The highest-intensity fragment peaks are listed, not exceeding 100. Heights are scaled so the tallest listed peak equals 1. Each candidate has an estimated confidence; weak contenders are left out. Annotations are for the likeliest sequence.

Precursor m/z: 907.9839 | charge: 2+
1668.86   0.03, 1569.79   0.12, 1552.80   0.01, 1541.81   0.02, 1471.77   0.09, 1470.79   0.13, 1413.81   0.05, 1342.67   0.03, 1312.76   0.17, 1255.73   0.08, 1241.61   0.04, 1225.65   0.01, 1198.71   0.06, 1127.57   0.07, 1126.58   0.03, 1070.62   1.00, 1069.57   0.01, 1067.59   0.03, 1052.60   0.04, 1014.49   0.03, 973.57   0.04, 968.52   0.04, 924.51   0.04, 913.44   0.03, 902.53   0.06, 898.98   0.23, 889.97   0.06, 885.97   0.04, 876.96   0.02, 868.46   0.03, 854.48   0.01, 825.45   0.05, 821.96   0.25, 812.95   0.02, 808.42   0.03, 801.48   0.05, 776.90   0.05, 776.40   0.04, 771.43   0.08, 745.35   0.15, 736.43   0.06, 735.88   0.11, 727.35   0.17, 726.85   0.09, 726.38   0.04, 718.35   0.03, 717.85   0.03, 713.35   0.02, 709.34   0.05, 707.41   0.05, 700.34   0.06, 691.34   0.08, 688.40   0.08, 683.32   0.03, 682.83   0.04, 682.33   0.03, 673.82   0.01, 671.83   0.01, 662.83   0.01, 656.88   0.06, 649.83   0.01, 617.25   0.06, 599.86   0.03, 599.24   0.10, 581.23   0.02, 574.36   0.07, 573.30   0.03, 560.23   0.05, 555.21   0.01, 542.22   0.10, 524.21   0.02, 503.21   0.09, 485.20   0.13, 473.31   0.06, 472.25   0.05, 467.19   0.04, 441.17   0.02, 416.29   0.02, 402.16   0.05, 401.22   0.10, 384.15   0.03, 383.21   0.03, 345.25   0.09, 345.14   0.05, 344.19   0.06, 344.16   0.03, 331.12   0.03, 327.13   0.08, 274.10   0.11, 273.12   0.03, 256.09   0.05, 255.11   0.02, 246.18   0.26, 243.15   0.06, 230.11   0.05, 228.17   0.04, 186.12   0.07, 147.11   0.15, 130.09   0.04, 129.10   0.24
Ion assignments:
147.11,y(1) +K
246.18,y(2) +V
345.25,y(3) +V
416.29,y(4) +A
473.31,y(5) +G
574.36,y(6) +T
688.40,y(7) +N
801.48,y(8) +L
902.53,y(9) +T
973.57,y(10) +A
1070.62,y(11) +P
1198.71,y(12) +K
599.86,y(12)^2+
1255.73,y(13) +G
1312.76,y(14) +G
656.88,y(14)^2+
1413.81,y(15) +T
707.41,y(15)^2+
771.43,y(17)^2+ +AG
821.96,y(18)^2+ +T
274.10,b(3) +GDT
345.14,b(4) +A
402.16,b(5) +G
503.21,b(6) +T
560.23,b(7) +G
617.25,b(8) +G
745.35,b(9) +K
913.44,b(11) +PA
1014.49,b(12) +T
1127.57,b(13) +L
1241.61,b(14) +N
1342.67,b(15) +T
671.83,b(15)^2+
700.34,b(16)^2+ +G
1569.79,b(18) +AV
1668.86,b(19) +V
129.10,y(1)-H2O
130.09,y(1)-NH3
228.17,y(2)-H2O
1052.60,y(11)-H2O
812.95,y(18)-H2O^2+
256.09,b(3)-H2O
327.13,b(4)-H2O
384.15,b(5)-H2O
485.20,b(6)-H2O
542.22,b(7)-H2O
599.24,b(8)-H2O
727.35,b(9)-H2O
662.83,b(15)-H2O^2+
691.34,b(16)-H2O^2+
726.85,b(17)-H2O^2+
776.40,b(18)-H2O^2+
776.90,b(18)-NH3^2+
1541.81,a(18)
898.98,parent-H2O^2+
186.12,internal GK
230.11,internal TAG
243.15,internal GGK
255.11,internal NTG-H2O
273.12,internal NTG
344.16,internal NTGA
344.19,internal TGGK
Peptide matches:
1) GDTAGTGGKPATLNTGAVVK | 99%
Modified residues: none
Molecular formula: C76H131N23O28
Calculated mass: 1813.9534 Da
Error: -0.1 ppm
Matched intensity: 79%
Bond coverage: 18 of 19
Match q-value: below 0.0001
From protein: Elongation factor P (efp, Q7MZX9)
Protein's organism: Photorhabdus laumondii

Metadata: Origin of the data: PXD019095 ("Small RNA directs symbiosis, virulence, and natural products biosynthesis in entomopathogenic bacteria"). This sample is of Photorhabdus laumondii origin. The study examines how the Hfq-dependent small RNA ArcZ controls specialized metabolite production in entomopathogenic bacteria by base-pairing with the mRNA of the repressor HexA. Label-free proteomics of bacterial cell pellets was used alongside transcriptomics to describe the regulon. Digestion protease: trypsin. Spectrometer: Q Exactive.